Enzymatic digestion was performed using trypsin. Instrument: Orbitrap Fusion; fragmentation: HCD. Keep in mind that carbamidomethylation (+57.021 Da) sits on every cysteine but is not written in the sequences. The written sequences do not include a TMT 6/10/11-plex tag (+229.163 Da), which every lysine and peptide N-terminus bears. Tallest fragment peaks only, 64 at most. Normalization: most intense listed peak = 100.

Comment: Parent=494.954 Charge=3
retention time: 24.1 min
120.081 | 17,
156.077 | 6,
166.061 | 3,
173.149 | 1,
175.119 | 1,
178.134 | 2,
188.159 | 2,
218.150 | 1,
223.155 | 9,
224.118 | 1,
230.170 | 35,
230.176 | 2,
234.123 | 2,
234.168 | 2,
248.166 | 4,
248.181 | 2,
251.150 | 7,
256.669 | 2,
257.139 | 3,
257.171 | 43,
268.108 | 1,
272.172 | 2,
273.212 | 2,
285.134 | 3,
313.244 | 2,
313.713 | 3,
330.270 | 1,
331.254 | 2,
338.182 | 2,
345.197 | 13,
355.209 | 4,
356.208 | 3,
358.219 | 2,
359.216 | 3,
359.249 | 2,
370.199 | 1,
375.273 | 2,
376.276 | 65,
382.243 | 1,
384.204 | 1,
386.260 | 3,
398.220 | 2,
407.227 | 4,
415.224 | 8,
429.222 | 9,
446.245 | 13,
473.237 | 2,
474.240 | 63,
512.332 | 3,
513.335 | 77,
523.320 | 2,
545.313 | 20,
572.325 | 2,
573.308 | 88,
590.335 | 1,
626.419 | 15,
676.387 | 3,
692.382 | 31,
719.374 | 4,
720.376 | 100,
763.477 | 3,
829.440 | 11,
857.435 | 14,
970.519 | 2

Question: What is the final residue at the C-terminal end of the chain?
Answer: Lysine [K].

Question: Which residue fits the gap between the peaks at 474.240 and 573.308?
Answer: Observed difference: 99.068. Matching residue: valine (V). Residue mass: 99.068.

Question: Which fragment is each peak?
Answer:
376.276,y1
513.335,y2
257.171,y2^2
626.419,y3
313.713,y3^2
763.477,y4
382.243,y4^2
345.197,b1
474.240,b2
573.308,b3
720.376,b4
857.435,b5
429.222,b5^2
970.519,b6
359.249,y1-NH3
446.245,a2
545.313,a3
692.382,a4
829.440,a5
223.155,int HI-CO
251.150,int HI
257.139,int FH-CO
285.134,int FH
384.204,int VFH
398.220,int FHI
120.081,F immonium
230.170,intact tag

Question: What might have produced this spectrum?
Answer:
* DEVFHIHK (high)

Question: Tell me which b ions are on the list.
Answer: b1, b2, b3, b4, b5 and b6.

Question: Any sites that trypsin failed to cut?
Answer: Missed cleavages: none.

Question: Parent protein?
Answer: Nck-associated protein 1 (Nckap1, P55161), residues 298 to 305.

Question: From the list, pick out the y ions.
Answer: y1, y2, y3 and y4.